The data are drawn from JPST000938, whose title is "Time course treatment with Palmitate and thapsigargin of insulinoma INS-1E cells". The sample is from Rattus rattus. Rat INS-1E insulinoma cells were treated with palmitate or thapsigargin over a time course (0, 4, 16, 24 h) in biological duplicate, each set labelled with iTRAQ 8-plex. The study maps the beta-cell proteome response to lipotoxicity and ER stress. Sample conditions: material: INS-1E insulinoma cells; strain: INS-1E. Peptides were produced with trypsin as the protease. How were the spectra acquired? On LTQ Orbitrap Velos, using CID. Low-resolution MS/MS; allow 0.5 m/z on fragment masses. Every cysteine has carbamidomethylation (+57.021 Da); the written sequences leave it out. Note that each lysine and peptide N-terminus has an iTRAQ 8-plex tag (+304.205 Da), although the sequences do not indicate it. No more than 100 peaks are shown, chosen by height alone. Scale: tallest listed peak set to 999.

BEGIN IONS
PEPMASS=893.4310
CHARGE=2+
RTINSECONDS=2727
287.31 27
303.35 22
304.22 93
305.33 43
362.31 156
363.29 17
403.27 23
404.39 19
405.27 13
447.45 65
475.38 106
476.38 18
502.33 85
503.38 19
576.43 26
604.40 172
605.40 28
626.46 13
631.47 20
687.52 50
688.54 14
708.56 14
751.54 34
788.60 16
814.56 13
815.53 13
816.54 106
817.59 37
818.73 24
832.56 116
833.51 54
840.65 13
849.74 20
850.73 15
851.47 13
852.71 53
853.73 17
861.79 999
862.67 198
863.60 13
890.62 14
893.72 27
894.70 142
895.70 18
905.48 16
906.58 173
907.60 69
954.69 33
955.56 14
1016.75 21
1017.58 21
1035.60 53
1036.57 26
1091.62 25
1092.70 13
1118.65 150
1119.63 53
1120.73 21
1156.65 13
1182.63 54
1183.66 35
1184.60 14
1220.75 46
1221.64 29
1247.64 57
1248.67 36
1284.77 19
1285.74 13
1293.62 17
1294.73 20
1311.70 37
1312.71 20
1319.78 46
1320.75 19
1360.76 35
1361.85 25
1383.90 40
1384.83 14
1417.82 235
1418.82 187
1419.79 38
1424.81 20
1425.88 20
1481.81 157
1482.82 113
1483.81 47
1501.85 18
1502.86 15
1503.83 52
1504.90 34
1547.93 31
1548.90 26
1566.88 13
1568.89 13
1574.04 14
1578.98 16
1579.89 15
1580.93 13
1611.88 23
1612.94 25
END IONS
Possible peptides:
1. GLEM(+15.99)EGW(+31.99)EVVER (prob. 0.90)
Theoretical neutral mass: 1784.8558 Da | Cleavages seen: 9 of 11 | Order not fixed by the main ion series: G6-E8
Marked peaks:
906.58 y7
604.40 b3
362.31 b1
1482.82 b10
475.38 b2
304.22 y2
502.33 y4
907.60 y7+i
447.45 a2
1182.63 y9
1035.60 y8
1483.81 b10+i
1311.70 y10
1183.66 y9+i
751.54 b4
605.40 b3+i
576.43 a3
1036.57 y8+i
1612.94 b11+i
1611.88 b11
403.27 y3
1017.58 y8-H2O
1312.71 y10+i
503.38 y4+i
476.38 b2+i
363.29 b1+i